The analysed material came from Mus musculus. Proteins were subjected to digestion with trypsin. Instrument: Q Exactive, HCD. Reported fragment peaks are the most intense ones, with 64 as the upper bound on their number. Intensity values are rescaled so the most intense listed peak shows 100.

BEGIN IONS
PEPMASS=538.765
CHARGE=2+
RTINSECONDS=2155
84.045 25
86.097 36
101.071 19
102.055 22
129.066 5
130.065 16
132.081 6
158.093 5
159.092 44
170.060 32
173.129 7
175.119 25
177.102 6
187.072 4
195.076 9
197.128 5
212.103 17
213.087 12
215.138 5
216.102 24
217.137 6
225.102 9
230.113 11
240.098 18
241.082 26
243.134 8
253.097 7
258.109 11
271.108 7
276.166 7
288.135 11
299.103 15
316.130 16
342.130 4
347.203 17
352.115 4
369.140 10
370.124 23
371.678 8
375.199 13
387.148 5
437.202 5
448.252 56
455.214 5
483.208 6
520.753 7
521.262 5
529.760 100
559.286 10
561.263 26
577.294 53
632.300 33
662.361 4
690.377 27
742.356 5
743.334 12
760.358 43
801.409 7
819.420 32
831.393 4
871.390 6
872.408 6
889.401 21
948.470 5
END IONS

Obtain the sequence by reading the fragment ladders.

The 2+ precursor ion, m/z 538.765, has neutral mass 1075.515 Da.

y series, reading in from the C-terminus, initial value water plus a proton (19.018):
y1 175.119: +156.101 = R
y2 276.166: +101.047 = T
y3 347.203: +71.037 = A
y4 448.252: +101.049 = T
y5 577.294: +129.042 = E
y6 690.377: +113.083 = L/I
y7 819.420: +129.043 = E
y8 948.470: +129.050 = E
MH+ minus the last y ion: 128.05 = Q

The b-ion series, read from the N-terminus, with a start of 1.007 (one proton):
b2 258.109: +257.102 = a gap consistent with A + W, or C(+57.02) + P, or E + Q
b3 387.148: +129.039 = E

So the match is QEELETATR, and its mass works out to 1075.515 Da. The mass differences alone cannot distinguish L from I.

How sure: 99%
Identified fragments:
ion	m/z
immonium E-H2O	84.045
immonium L/I	86.097
a1	101.071
immonium E	102.055
y1-NH3	158.093
y1	175.119
internal EL-CO	215.138
a2	230.113
b2-H2O	240.098
b2-NH3	241.082
internal EL	243.134
b2	258.109
y2	276.166
y3	347.203
b3-H2O	369.140
b3-NH3	370.124
b3	387.148
y4	448.252
b4-NH3	483.208
precursor-H2O²⁺	529.760
y5-H2O	559.286
y5	577.294
y6	690.377
y7-H2O	801.409
y7	819.420
y8	948.470